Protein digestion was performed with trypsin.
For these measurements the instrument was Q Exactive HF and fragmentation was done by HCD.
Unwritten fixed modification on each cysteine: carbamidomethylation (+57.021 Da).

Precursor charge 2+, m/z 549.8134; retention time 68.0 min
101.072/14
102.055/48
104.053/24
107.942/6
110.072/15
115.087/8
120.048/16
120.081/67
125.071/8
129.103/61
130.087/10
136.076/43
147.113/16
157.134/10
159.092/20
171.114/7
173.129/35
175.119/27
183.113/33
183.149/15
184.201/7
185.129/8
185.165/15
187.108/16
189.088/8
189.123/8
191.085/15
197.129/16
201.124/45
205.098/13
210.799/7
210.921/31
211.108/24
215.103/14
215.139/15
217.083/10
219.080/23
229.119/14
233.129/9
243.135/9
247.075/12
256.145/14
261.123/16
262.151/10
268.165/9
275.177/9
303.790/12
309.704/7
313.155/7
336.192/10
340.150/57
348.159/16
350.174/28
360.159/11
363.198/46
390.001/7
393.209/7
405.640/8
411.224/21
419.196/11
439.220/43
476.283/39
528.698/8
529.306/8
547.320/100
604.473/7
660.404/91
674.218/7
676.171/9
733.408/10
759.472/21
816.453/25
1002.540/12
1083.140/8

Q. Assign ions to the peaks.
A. 175.119 y1, 262.151 y2, 363.198 y3, 476.283 y4, 547.320 y5, 660.404 y6, 759.472 y7, 211.108 b2, 340.150 b3, 439.220 b4, 529.306 y5-H2O, 183.113 a2, 411.224 a4, 101.072 Q immonium, 102.055 E immonium

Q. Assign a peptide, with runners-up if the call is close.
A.
* [-17.0265]-QVEVLALTSR (99%)

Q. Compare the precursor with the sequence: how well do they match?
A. The mass error is +3.8 ppm, as the calculated m/z is 549.8113.

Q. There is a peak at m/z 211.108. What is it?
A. The m/z 211.108 peak is b2, meaning the first 2 residues (QV), charge 1+.

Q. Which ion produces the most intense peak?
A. m/z 547.320: y5, the last 5 residues (ALTSR), charge 1+.

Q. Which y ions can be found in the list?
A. y1, y2, y3, y4, y5, y6 and y7.